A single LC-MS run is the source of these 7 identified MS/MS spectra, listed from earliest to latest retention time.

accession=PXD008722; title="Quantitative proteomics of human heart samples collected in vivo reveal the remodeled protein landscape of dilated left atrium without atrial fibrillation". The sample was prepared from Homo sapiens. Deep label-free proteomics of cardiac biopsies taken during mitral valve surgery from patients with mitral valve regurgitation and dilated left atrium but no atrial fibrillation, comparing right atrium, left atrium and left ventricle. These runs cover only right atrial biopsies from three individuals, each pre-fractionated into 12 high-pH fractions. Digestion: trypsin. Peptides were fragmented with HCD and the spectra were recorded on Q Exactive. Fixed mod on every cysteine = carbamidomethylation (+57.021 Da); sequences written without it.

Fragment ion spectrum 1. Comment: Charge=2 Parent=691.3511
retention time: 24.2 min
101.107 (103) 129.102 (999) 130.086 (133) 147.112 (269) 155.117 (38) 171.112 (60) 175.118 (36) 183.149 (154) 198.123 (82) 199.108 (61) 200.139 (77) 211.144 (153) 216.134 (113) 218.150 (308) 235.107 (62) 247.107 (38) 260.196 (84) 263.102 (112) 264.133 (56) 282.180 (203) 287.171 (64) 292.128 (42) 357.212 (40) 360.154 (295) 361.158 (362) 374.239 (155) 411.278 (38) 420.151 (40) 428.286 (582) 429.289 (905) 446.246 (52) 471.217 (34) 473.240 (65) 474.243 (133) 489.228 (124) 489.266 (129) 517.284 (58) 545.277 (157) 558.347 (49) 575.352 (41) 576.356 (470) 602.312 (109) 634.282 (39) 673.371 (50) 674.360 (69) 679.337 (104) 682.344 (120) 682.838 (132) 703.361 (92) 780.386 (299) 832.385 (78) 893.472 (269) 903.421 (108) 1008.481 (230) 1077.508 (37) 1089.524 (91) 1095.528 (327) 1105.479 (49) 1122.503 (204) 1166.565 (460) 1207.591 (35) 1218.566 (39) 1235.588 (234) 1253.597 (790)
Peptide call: KSASDLTW[Trp->Kynurenin]DNLK
P(correct): 0.90
Runners-up: none
Modified residues: oxidation to kynurenine on W8
Bonds covered: 10 of 11
Marked peaks: 147.112 y1, 260.196 y2, 374.239 y3, 489.266 y4, 679.337 y5, 780.386 y6, 893.472 y7, 1095.528 y9, 1166.565 y10, 1253.597 y11, 216.134 b2, 287.171 b3, 489.228 b5, 602.312 b6, 703.361 b7, 1122.503 b10, 1235.588 b11, 129.102 y1-H2O, 130.086 y1-NH3, 357.212 y3-NH3, 1077.508 y9-H2O, 198.123 b2-H2O, 199.108 b2-NH3, 471.217 b5-H2O, 1105.479 b10-NH3, 1218.566 b11-NH3, 101.107 a1, 1207.591 a11, 682.344 precursor-H2O++, 682.838 precursor-NH3++, 264.133 TW[Trp->Kynurenin]-CO internal, 292.128 TW[Trp->Kynurenin] internal, 420.151 W[Trp->Kynurenin]DN internal

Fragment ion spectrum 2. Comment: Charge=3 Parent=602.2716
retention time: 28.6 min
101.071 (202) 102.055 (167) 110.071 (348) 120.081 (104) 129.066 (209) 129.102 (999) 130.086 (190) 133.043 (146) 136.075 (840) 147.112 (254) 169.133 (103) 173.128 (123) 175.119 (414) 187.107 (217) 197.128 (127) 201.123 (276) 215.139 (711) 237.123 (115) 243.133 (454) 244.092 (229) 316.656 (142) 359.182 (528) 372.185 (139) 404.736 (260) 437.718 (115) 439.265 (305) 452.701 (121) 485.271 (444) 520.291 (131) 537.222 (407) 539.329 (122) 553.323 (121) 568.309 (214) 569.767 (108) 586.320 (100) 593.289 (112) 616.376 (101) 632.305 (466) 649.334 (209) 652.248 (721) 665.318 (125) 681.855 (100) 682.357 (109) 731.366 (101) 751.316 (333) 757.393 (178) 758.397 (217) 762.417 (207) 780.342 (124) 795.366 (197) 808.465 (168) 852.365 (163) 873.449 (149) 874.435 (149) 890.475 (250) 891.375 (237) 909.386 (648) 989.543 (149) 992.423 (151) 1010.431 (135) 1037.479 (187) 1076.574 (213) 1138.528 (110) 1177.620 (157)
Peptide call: KGADIM[Oxidation]YTGTVDCW[Oxidation]R
P(correct): 0.90
Runners-up: none
Modified residues: oxidation on M6 and oxidation on W14
Bonds covered: 10 of 14
Marked peaks: 175.119 y1, 537.222 y3, 652.248 y4, 751.316 y5, 852.365 y6, 909.386 y7, 1010.431 y8, 372.185 b4, 485.271 b5, 632.305 b6, 316.656 b6++, 795.366 b7, 359.182 y2-H2O, 891.375 y7-H2O, 992.423 y8-H2O, 568.309 b6-CH4SO, 731.366 b7-CH4SO, 244.092 GAD internal, 133.043 imm(C(cam)), 136.075 imm(Y)

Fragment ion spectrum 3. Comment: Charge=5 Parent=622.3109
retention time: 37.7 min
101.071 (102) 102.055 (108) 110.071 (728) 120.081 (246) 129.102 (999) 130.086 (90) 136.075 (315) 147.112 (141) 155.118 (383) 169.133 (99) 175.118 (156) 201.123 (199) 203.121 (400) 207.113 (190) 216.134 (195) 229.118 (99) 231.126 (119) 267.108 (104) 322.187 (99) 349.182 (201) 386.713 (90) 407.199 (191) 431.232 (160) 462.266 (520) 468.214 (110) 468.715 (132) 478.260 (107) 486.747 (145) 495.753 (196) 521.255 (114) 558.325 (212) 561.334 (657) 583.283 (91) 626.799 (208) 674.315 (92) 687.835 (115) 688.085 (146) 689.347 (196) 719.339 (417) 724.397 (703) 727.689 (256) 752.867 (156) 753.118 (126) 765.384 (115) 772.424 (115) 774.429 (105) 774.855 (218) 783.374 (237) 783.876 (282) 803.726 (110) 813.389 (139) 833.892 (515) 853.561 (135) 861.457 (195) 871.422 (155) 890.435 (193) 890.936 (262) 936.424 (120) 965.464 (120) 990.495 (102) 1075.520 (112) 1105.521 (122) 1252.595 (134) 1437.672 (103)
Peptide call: VMKHTTDLDASKITQGQFDEHYVLSSR picked at isotope +1
P(correct): 0.99
Runners-up: none
Modified residues: none
Bonds covered: 17 of 26
Marked peaks: 175.118 y1, 349.182 y3, 462.266 y4, 561.334 y5, 724.397 y6, 861.457 y7, 431.232 y7++, 990.495 y8, 495.753 y8++, 1105.521 y9, 1252.595 y10, 626.799 y10++, 1437.672 y12, 719.339 y12++, 783.374 y13++, 833.892 y14++, 890.435 y15++, 689.347 y18+++, 727.689 y19+++, 765.384 y20+++, 803.726 y21+++, 813.389 b7, 407.199 b7++, 521.255 b9++, 486.747 y8-H2O++, 774.855 y13-NH3++, 478.260 b4-H2O, 203.121 a2, 201.123 LS internal, 216.134 SK internal, 229.118 DL internal, 267.108 EH internal, 101.071 imm(Q), 102.055 imm(E), 110.071 imm(H), 120.081 imm(F), 136.075 imm(Y), 783.876 y13++ isotope, 890.936 y15++ isotope

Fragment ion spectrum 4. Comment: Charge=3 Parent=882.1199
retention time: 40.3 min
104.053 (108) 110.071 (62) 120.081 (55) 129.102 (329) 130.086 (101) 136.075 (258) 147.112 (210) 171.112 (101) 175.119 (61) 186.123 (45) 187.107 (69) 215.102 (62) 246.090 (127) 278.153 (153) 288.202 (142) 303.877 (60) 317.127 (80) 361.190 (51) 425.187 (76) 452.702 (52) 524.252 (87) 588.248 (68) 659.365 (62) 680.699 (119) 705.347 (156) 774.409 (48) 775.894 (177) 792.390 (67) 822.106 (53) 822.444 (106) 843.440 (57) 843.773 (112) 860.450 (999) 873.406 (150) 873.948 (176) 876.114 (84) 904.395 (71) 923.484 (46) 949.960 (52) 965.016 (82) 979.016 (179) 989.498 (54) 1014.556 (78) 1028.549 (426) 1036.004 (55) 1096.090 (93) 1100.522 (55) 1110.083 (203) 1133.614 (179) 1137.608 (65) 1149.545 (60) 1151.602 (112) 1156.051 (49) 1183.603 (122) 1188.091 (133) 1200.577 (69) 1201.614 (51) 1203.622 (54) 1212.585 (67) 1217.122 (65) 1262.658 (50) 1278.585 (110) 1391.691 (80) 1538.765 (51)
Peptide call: DVYPEPPRRTPVQPNPIVYM[Oxidation]MK picked at isotope +1
P(correct): 0.90
Runners-up: none
Modified residues: oxidation on M20
Bonds covered: 9 of 21
Marked peaks: 147.112 y1, 278.153 y2, 425.187 y3, 588.248 y4, 923.484 y15++, 843.440 y21+++, 215.102 b2, 873.948 b15++, 979.016 b17++, 1028.549 b18++, 1110.083 b19++, 1183.603 b20++, 129.102 y1-H2O, 130.086 y1-NH3, 361.190 y3-CH4SO, 524.252 y4-CH4SO, 187.107 a2, 860.450 precursor-CH4SO+++, 876.114 precursor-NH3+++, 104.053 imm(M), 136.075 imm(Y), 843.773 y21+++ isotope

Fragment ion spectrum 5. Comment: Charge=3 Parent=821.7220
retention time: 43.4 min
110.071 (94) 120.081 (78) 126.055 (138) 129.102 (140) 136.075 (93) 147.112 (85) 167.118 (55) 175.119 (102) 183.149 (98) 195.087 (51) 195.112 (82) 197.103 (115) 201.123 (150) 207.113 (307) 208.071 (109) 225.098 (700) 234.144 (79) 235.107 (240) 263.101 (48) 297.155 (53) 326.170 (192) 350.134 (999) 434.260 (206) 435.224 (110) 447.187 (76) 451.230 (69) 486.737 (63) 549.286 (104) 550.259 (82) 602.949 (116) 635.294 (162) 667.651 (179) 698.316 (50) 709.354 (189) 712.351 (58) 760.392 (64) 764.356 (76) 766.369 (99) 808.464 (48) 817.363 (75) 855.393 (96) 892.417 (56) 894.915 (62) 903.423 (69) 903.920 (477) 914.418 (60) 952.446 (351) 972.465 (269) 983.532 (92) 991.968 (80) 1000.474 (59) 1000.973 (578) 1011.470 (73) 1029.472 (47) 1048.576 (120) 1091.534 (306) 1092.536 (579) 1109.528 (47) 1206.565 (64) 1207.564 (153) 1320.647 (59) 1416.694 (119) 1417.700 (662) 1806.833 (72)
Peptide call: SFDIPPPPMDEKHPYYN[Deamidated]SISK
P(correct): 0.99
Runners-up: none
Modified residues: deamidation on N17
Bonds covered: 13 of 20
Marked peaks: 147.112 y1, 234.144 y2, 434.260 y4, 549.286 y5, 712.351 y6, 972.465 y8, 486.737 y8++, 1109.528 y9, 855.393 y14++, 1806.833 y15, 903.920 y15++, 952.446 y16++, 1000.973 y17++, 235.107 b2, 350.134 b3, 129.102 y1-H2O, 894.915 y15-H2O++, 991.968 y17-H2O++, 207.113 a2, 167.118 PP-CO internal, 195.112 PP internal, 201.123 SI internal, 263.101 FD internal, 326.170 DIP internal, 698.316 PPMDEK internal, 110.071 imm(H), 120.081 imm(F), 136.075 imm(Y)

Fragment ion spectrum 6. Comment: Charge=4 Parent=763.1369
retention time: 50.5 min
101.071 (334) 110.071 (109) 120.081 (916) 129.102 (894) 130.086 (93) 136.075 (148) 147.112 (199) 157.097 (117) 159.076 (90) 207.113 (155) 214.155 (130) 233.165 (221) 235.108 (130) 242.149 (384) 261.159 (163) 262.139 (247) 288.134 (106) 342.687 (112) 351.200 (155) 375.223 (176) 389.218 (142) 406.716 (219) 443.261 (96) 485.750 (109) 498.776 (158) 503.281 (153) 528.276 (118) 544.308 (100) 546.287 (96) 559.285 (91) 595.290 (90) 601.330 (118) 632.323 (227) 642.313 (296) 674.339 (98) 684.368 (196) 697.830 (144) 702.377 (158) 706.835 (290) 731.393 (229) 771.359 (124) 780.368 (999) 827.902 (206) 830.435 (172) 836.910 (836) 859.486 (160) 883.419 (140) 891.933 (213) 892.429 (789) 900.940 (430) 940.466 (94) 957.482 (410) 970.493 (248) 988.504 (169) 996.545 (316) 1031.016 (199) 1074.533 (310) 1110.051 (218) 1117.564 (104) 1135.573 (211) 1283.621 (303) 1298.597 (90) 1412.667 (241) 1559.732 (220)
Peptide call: GVKGTTGTQASFLQLFEGDDHKVEQLDK picked at isotope +1
P(correct): 0.99
Runners-up: none
Modified residues: none
Bonds covered: 22 of 27
Marked peaks: 147.112 y1, 262.139 y2, 375.223 y3, 503.281 y4, 632.323 y5, 731.393 y6, 859.486 y7, 996.545 y8, 498.776 y8++, 1283.621 y11, 642.313 y11++, 1412.667 y12, 706.835 y12++, 1559.732 y13, 780.368 y13++, 836.910 y14++, 900.940 y15++, 957.482 y16++, 1031.016 y17++, 1074.533 y18++, 1110.051 y19++, 157.097 b2, 443.261 b5, 544.308 b6, 601.330 b7, 702.377 b8, 830.435 b9, 988.504 b11, 1135.573 b12, 130.086 y1-NH3, 697.830 y12-H2O++, 771.359 y13-H2O++, 827.902 y14-H2O++, 891.933 y15-H2O++, 892.429 y15-NH3++, 684.368 b8-H2O, 342.687 b8-H2O++, 406.716 b9-H2O++, 970.493 b11-H2O, 485.750 b11-H2O++, 1117.564 b12-H2O, 559.285 b12-H2O++, 129.102 a2, 159.076 GT internal, 207.113 SF-CO internal, 214.155 LQ-CO internal, 233.165 FL-CO internal, 235.108 SF internal, 242.149 LQ internal, 261.159 FL internal, 389.218 FLQ internal, 101.071 imm(Q), 110.071 imm(H), 120.081 imm(F)

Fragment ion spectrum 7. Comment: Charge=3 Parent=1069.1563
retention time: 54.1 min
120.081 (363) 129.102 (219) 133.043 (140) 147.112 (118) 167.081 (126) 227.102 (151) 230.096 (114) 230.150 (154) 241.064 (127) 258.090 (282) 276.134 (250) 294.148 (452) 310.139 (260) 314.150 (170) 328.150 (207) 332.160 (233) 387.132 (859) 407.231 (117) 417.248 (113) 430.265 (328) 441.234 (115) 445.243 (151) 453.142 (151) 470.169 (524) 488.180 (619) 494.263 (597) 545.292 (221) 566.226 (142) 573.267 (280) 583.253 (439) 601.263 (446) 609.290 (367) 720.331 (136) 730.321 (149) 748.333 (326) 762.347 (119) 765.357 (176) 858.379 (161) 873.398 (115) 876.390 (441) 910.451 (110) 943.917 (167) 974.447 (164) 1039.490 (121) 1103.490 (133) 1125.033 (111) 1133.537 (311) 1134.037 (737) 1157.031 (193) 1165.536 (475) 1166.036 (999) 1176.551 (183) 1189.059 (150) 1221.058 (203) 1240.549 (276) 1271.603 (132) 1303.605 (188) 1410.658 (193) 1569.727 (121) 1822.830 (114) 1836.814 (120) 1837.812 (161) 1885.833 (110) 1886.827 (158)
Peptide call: CPETLFQPSFIGMESAGIHETTYN[Deamidated]SIM[Oxidation]K
P(correct): 0.99
Runners-up: none
Modified residues: deamidation on N24 and oxidation on M27
Bonds covered: 17 of 27
Marked peaks: 147.112 y1, 294.148 y2, 407.231 y3, 494.263 y4, 609.290 y5, 873.398 y7, 974.447 y8, 1103.490 y9, 1240.549 y10, 1410.658 y12, 1885.833 y17, 1165.536 y21++, 258.090 b2, 387.132 b3, 488.180 b4, 601.263 b5, 748.333 b6, 876.390 b7, 129.102 y1-H2O, 230.150 y2-CH4SO, 430.265 y4-CH4SO, 545.292 y5-CH4SO, 910.451 y8-CH4SO, 1039.490 y9-CH4SO, 1176.551 y10-CH4SO, 1133.537 y21-CH4SO++, 1157.031 y21-NH3++, 1221.058 y22-NH3++, 470.169 b4-H2O, 583.253 b5-H2O, 730.321 b6-H2O, 858.379 b7-H2O, 1303.605 b11-NH3, 133.043 a1, 230.096 a2, 573.267 a5, 227.102 PE internal, 276.134 FQ internal, 310.139 PET-H2O internal, 314.150 PSF-H2O internal, 328.150 PET internal, 332.160 PSF internal, 441.234 PETL internal, 445.243 PSFI internal, 120.081 imm(F), 1134.037 y21-CH4SO++ isotope, 1166.036 y21++ isotope, 1886.827 y17 isotope